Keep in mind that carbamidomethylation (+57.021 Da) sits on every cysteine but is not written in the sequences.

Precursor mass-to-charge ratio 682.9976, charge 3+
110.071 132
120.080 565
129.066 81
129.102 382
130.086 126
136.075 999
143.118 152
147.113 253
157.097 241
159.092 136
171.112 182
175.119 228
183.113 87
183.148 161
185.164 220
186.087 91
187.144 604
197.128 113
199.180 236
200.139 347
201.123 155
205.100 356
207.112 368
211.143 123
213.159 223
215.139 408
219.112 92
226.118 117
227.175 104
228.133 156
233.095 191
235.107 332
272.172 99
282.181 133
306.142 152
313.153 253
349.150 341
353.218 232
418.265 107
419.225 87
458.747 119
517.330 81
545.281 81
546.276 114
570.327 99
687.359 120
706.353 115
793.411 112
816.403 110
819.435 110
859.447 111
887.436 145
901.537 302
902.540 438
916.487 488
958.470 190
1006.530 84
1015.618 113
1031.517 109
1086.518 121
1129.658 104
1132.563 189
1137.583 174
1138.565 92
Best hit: TLLGATTGDMGAAAEAAFGGHK, high, 90%
Modified residues: none | Calculated mass: 2045.9840 Da | Mass error: -6.4 ppm | Matched intensity: 26% | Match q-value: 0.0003
What each peak is:
187.144	a2
120.080	imm F
215.139	b2
129.102	y1-H2O
147.113	y1
958.470	y10
887.436	y9
110.071	imm H
130.086	y1-NH3
1086.518	y12
687.359	y7
197.128	b2-H2O
816.403	y8
545.281	y5
Likely also present: TMTDPIADMLTR/2 at m/z 682.83, with y1 175.119, b2 233.095, y6 706.353, y7 819.435, y8 916.487, y9 1031.517, y10 1132.563

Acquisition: Sample conditions: organism: human gut metagenome; material: feces (ex vivo cultured gut microbiota). Enzyme: trypsin. The spectra come from Orbitrap Exploris 480, and fragmentation was by HCD.